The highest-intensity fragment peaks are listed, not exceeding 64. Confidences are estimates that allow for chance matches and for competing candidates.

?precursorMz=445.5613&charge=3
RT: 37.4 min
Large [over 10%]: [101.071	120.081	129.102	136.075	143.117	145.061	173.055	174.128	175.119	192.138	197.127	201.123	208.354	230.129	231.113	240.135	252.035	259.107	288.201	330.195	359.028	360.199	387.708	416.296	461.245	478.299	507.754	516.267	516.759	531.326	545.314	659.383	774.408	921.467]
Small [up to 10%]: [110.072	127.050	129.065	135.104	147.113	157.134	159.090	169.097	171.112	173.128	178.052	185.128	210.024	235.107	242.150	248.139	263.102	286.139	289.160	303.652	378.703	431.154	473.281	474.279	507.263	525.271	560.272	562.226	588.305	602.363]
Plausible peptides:
  DGLQFDGADKLR | 99%
Chemical formula: C57H91N17O20 | Calculated monoisotopic mass: 1333.6626 Da | Bonds covered: 10 of 11 | From protein: Cytochrome P450 (RAM_36010, A0A9R0UCE0) | Protein's organism: Amycolatopsis mediterranei | Order not fixed by the main ion series: D1-G2
Annotation: 516.759 y9-NH3^2+ | 516.267 y9-H2O^2+ | 330.195 y6^2+ | 774.408 y7 | 659.383 y6 | 175.119 y1 | 120.081 immonium F | 387.708 y7^2+ | 531.326 y4 | 416.296 y3 | 101.071 immonium Q | 461.245 y8^2+ | 143.117 int GL-CO | 173.055 b2 | 288.201 y2 | 921.467 y8 | 145.061 a2 | 602.363 y5 | 525.271 y9^2+ | 263.102 int FD | 242.150 int LQ | 235.107 int FD-CO | 171.112 int GL | 378.703 y7-H2O^2+ | 286.139 b3 | 129.065 int GA

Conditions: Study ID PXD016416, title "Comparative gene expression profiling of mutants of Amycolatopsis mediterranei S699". This sample is of Amycolatopsis mediterranei S699 origin. Experimental condition: material: cells. Peptides were produced with trypsin as the protease. Mass spectrometer used: Q Exactive.